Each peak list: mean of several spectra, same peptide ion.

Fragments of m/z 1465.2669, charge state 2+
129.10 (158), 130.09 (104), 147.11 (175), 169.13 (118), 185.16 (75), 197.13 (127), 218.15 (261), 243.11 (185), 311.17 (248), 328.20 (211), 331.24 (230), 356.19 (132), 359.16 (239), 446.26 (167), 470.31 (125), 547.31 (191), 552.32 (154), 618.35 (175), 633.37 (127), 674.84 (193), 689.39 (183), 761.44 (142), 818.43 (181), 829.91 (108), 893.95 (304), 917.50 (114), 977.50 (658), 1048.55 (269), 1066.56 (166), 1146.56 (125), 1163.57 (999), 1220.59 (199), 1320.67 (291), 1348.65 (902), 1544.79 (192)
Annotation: 147.11 [y1 +K]; 218.15 [y2 +A]; 331.24 [y3 +I]; 446.26 [y4 +D]; 547.31 [y5 +T]; 618.35 [y6 +A]; 689.39 [y7 +A]; 818.43 [y8 +E]; 917.50 [y9 +V]; 470.31 [b4]; 633.37 [b5 +Y]; 761.44 [b6 +Q]; 977.50 [b8 +TD]; 1048.55 [b9 +A]; 1163.57 [b10 +N(deam)]; 1220.59 [b11 +G]; 1348.65 [b12 +Q]; 1544.79 [b14 +PV]; 829.91 [b15 2+ +N]; 893.95 [b16 2+ +Q]; 129.10 [y1-H2O]; 130.09 [y1-NH3]; 1146.56 [b10-NH3]; 1320.67 [a12]; 169.13 [int. PV-CO]; 197.13 [int. PV]; 243.11 [int. NQ]; 311.17 [int. PVN]; 356.19 [int. NQI]; 359.16 [int. AATD]; 552.32 [int. PVNQI]
Putative IDs:
1) RLVTYQTDAN(deam)GQPVNQILVEAATDIAK (prob. 99%)
Modified residues: deamidation on N10
Molecular formula: C127H209N35O44
Calculated monoisotopic mass: 2928.5193 Da
Matched intensity: 92%
Taxon: Escherichia coli
Order not shown by the fragments: R1-T4, T7-D8, P13-V14

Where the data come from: Species sampled: Escherichia coli. Fragmentation: HCD.